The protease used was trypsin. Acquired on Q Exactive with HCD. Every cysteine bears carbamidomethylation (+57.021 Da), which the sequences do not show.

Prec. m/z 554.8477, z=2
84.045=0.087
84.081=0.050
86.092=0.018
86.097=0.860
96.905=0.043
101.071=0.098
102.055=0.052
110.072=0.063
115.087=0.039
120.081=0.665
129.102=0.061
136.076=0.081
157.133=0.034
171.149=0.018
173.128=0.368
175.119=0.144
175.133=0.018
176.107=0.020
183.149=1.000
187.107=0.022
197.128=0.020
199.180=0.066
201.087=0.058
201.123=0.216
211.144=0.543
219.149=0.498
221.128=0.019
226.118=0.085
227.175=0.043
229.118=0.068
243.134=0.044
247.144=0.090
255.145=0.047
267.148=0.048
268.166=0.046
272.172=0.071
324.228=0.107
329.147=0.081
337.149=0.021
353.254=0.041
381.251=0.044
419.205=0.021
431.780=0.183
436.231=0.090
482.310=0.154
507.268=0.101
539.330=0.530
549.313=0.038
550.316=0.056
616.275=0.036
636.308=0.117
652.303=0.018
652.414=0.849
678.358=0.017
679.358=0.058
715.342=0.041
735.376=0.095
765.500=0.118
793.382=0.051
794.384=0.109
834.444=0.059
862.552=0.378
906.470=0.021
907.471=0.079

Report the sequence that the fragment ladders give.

The neutral mass is 1107.681 Da for the 2+ precursor at m/z 554.8477.

The y ladder begins at 19.018 (water plus a proton) and is read from the C-terminus:
y1 175.119: +156.101 = R
y2 272.172: +97.053 = P
y4 482.310: +210.138 = perhaps L/I + P (order unknown)
y5 539.330: +57.020 = G
y6 652.414: +113.084 = L/I
y7 765.500: +113.086 = L/I
y8 862.552: +97.052 = P
The last y ion falls 246.14 short of MH+, which corresponds to perhaps F + V (order unknown)

So far the sequence reads <246.14>PLLG<210.138>PR, with masses in place of the unread parts. Leu and Ile weigh the same, so both are written L.

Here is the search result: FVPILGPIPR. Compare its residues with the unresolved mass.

246.14: FV, 246.137 by calculation
210.138: PI, 210.137 by calculation
The whole peptide comes to 1107.680 Da, against 1107.681 measured.

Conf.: high, 99%
Identified fragments:
| m/z | ion |
|---|---|
| 175.119 | y1 |
| 272.172 | y2 |
| 482.310 | y4 |
| 539.330 | y5 |
| 652.414 | y6 |
| 765.500 | y7 |
| 862.552 | y8 |
| 431.780 | y8(2+) |
| 247.144 | b2 |
| 255.145 | y2-17 |
| 219.149 | a2 |
| 183.149 | int(PI-28) |
| 197.128 | int(VP) |
| 199.180 | int(IL-28) |
| 211.144 | int(PI) |
| 227.175 | int(IL) |
| 268.166 | int(LGP) |
| 324.228 | int(PIL) |
| 381.251 | int(PILG) |
| 86.097 | immonium L/I |
| 120.081 | immonium F |